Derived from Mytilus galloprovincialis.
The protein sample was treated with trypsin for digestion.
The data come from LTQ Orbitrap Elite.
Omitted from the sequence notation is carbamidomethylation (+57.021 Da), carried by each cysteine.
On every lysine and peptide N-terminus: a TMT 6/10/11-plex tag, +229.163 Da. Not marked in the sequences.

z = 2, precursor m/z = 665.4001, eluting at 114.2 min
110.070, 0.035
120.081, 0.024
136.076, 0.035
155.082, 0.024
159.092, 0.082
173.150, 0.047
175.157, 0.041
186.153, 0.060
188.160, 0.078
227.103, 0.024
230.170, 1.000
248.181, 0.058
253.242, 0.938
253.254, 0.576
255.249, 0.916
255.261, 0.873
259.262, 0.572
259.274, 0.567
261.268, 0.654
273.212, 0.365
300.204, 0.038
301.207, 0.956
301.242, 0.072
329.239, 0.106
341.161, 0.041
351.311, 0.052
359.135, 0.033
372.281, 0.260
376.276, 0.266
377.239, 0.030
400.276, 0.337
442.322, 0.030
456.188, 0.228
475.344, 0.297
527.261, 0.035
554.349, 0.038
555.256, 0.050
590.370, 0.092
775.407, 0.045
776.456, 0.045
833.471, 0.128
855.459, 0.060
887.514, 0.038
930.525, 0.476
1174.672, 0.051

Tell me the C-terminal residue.
It is lysine (K).

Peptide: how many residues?
Residue count: 8.

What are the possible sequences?
AVPGWDVK [99%]

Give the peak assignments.
y1: 376.276
y2: 475.344
y3: 590.370
y4: 776.456
y5: 833.471
y6: 930.525
b1: 301.207
b2: 400.276
b4: 554.349
b6: 855.459
a1: 273.212
a2: 372.281
internal-PGW: 341.161
internal-GWD: 359.135
internal-PGWD: 456.188
internal-PGWDV: 555.256
W immonium: 159.092
tag ion: 230.170